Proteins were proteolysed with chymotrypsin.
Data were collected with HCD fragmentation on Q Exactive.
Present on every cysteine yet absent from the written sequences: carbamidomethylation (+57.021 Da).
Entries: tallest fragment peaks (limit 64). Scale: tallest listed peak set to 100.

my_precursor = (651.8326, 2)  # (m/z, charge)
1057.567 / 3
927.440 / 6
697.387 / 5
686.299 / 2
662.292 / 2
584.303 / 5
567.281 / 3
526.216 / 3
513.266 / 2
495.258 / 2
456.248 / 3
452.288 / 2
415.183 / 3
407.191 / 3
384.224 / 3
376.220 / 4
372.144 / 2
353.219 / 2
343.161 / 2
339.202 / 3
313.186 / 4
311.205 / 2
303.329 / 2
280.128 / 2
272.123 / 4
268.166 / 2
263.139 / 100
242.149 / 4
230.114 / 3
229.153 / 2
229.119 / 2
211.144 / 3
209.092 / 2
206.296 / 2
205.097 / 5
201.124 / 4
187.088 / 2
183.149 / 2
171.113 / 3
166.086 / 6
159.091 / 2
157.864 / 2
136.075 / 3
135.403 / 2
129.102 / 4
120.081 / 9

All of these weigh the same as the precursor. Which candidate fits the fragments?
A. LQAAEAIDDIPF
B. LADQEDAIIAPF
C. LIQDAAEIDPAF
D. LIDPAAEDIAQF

Option A: LQAAEAIDDIPF. A count of matched b and y ions gives 10 for A, 2 for B, 1 for C and 1 for D.

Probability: 0.99
Annotation: 263.139 y2 | 120.081 imm. F | 166.086 y1 | 927.440 b9 | 697.387 b7 | 584.303 b6 | 272.123 AAE internal | 376.220 y3 | 242.149 b2 | 201.124 ID-CO internal | 313.186 b3 | 384.224 b4 | 211.144 IP internal | 415.183 AIDD internal | 567.281 b6-NH3 | 495.258 b5-H2O | 513.266 b5 | 343.161 AAEA internal | 183.149 IP-CO internal | 229.119 ID internal